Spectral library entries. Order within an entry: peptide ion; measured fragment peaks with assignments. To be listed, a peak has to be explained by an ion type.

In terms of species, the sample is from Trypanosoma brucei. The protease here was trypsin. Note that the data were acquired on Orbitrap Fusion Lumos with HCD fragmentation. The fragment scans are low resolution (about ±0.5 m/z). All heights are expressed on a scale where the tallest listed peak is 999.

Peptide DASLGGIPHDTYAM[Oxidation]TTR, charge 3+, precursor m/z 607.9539
159.08 999 a2
175.12 146 y1
187.06 697 b2
246.14 219 a3
256.11 516 b3-H2O
274.15 416 b3
369.16 135 b4-H2O
501.26 197 b6
556.48 708 y9^2
604.81 870 y10^2
718.62 451 y13^2
859.44 251 y7
974.50 441 y8
975.49 241 y8 isotope
1111.58 141 y9
1208.64 376 y10
Certainty: 99%